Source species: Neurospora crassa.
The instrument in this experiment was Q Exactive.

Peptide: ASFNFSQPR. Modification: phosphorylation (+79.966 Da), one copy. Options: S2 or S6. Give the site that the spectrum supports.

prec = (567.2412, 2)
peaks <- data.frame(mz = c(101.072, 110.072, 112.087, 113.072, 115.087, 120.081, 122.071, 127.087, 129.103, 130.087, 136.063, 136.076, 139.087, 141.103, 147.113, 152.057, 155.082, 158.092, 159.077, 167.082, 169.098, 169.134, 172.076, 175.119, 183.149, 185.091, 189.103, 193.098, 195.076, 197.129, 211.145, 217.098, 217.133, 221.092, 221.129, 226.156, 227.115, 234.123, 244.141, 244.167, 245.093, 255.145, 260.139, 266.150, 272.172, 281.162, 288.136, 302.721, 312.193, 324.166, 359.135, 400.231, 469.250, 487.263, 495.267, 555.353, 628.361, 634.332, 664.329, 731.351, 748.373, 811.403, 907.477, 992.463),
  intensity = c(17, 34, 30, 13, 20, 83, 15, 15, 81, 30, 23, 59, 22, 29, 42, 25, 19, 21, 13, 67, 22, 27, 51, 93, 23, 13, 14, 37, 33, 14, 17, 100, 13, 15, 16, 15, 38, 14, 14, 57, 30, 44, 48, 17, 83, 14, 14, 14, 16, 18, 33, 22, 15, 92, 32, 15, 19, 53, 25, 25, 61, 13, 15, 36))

The modified residue is S2: AS(ph)FNFSQPR. A modification at S2 accounts for y4+ at 487.263, y5+ at 634.332 and y6+ at 748.373, whereas one at S6 does not.

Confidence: very high, 99%
Peak annotations: Imm-Q 101.072 | Imm-R-NH3 112.087 | Imm-F 120.081 | y1-NH3+ 158.092 | y1+ 175.119 | y2-NH3+ 255.145 | y2+ 272.172 | b3-H3PO4+ 288.136 | y3+ 400.231 | y4-H2O+ 469.250 | y4+ 487.263 | y5+ 634.332 | y6-NH3+ 731.351 | y6+ 748.373